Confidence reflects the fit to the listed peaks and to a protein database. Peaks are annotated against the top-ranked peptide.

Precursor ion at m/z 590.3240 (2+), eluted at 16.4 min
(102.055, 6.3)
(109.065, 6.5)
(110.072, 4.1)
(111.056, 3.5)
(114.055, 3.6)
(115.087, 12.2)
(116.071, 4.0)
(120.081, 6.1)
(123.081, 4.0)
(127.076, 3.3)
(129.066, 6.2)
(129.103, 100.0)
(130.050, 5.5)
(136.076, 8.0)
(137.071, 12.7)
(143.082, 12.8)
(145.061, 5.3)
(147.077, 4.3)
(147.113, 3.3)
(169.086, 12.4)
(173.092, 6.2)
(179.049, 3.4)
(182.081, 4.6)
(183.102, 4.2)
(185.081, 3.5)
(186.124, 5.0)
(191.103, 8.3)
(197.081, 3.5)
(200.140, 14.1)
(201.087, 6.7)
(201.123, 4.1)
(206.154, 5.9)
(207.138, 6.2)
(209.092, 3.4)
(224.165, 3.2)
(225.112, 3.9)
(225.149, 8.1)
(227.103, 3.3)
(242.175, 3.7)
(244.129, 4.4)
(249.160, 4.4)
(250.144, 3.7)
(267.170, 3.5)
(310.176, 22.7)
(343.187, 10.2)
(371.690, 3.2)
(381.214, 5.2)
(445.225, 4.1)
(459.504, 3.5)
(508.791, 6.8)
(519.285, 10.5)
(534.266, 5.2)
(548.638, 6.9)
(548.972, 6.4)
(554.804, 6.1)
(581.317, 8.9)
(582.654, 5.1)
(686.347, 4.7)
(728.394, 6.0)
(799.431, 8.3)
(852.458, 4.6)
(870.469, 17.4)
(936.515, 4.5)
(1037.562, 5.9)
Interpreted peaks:
y1	182.081
y2	310.176
y3	381.214
y8	936.515
y9	1037.562
y9++	519.285
y10++	554.804
b2	143.082
b3	244.129
b7	686.347
b8	799.431
b9	870.469
b9-H2O	852.458
a2	115.087
p-H2O++	581.317
E immonium	102.055
Y immonium	136.076
Suggested sequence: AATGKQELAKY, near certain, 99%
Mods: none
Monoisotopic mass: 1178.6295 Da
Precursor error: +3.3 ppm
Matched intensity: 30%
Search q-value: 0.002
From protein: Somatostatin (Sst, P60041)
Protein's organism: Mus musculus

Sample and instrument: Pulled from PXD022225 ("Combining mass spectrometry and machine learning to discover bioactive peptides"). Organism of origin: Mus musculus. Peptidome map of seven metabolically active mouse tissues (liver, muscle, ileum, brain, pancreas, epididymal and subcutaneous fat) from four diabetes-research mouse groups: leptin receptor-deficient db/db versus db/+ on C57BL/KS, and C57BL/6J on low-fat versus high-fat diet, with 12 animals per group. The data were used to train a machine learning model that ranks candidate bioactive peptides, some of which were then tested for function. Experimental condition: material: brain; strain: C57BL/KS; genotype: Lepr db/+; health: lean control; time: age 15 weeks. Which protease was used? None; the peptides were measured undigested. The fragmentation method was HCD.